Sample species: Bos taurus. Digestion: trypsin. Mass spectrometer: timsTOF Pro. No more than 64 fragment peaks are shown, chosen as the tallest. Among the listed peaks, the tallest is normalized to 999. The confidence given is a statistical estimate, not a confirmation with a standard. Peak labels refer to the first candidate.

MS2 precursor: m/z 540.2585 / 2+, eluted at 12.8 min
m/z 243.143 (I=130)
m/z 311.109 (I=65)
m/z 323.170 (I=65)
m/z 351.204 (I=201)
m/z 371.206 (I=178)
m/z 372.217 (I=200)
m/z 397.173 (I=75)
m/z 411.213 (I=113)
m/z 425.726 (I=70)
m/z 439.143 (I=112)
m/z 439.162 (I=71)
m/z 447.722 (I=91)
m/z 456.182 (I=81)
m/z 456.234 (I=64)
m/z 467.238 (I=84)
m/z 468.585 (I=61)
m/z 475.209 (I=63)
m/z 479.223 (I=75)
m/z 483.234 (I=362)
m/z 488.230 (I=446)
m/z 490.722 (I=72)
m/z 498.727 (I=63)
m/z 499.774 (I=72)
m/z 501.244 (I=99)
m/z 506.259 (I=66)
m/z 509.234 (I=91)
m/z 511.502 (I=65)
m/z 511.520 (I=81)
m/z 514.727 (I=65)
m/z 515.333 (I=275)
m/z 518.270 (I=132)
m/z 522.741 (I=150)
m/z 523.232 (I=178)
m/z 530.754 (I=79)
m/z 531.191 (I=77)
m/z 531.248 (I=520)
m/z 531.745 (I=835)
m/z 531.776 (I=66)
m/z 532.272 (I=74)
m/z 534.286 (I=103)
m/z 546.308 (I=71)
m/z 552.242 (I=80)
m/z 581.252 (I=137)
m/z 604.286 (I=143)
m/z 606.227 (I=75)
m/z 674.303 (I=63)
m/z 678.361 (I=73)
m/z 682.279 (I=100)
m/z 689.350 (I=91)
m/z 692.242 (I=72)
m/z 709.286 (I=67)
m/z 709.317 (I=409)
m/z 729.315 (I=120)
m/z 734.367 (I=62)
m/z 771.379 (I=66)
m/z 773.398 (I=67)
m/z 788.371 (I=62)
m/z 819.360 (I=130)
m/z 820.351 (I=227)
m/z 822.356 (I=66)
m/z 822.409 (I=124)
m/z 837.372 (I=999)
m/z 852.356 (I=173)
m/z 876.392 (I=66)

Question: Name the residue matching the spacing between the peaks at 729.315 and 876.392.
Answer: The interval measures 147.077 and matches phenylalanine (F), residue mass 147.068.

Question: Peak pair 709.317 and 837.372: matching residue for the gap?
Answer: The difference is 128.055, which corresponds to glutamine (Q), residue mass 128.059.

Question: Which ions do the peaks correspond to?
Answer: 837.372: y7, 531.745: p-NH3++, 531.248: p-H2O++, 709.317: y6, 483.234: y8++, 820.351: y7-NH3, 351.204: y3, 371.206: b3, 581.252: y5, 243.143: b2, 819.360: y7-H2O, 729.315: b6, 876.392: b7

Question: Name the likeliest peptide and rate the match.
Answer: NKQQDDFGK
How sure: near certain, 99%
Close rivals: none in contention

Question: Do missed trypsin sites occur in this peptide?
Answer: Missed after K2; count 1.

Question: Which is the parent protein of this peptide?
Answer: Serotransferrin (TF, Q29443), residues 628 to 636.

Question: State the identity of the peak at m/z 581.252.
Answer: The identity of the m/z 581.252 peak is y5: the last 5 residues (DDFGK), charge 1+.

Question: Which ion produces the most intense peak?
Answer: You are looking at y7 at m/z 837.372, which corresponds to the last 7 residues (QQDDFGK), charge 1+.